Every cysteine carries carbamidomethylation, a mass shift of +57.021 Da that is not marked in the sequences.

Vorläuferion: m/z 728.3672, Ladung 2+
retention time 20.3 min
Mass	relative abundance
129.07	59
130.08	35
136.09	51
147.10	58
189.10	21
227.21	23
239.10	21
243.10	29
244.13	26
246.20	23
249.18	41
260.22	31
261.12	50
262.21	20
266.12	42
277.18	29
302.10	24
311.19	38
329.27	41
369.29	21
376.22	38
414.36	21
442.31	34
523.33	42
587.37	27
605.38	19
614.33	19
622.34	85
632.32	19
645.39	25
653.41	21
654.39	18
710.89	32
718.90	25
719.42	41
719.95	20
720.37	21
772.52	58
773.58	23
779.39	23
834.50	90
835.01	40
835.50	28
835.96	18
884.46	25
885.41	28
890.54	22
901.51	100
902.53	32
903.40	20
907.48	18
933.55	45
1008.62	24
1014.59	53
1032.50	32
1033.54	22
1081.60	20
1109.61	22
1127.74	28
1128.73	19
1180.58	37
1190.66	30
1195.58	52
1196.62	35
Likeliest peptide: HQEQVPTLFDNK
Estimated confidence: 99%
PTMs: none | Chemical formula: C64H98N18O21 | Monoisotopic mass: 1454.7154 Da | Mass error: +3.1 ppm | Backbone bonds with an ion: 8 of 11 | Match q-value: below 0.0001 | Protein match: A-type ATP synthase subunit I (Nmar_1693, A9A2R2) | Protein positions: 322-333 | Organism: Nitrosopumilus maritimus | Neutral mass: 1454.720 Da | Stretches of unproven order: H1-Q2, E3-Q4, T7-L8
What each peak is: 147.10 y1 | 261.12 y2 | 376.22 y3 | 523.33 y4 | 369.29 y6++ | 834.50 y7 | 933.55 y8 | 1190.66 y10 | 266.12 b2 | 622.34 b5 | 1195.58 b10 | 129.07 y1-H2O | 243.10 y2-H2O | 249.18 b2-NH3 | 605.38 b5-NH3 | 1196.62 b10 isotope

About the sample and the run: Taxonomy: Nitrosopumilus maritimus SCM1. The sample: strain: SCM1; material: whole cells; medium: trace metal clean medium with 1 mM ammonia. Digestion protease: trypsin. Instrument used: Orbitrap Fusion. The fragment scans are low resolution (about ±0.5 m/z).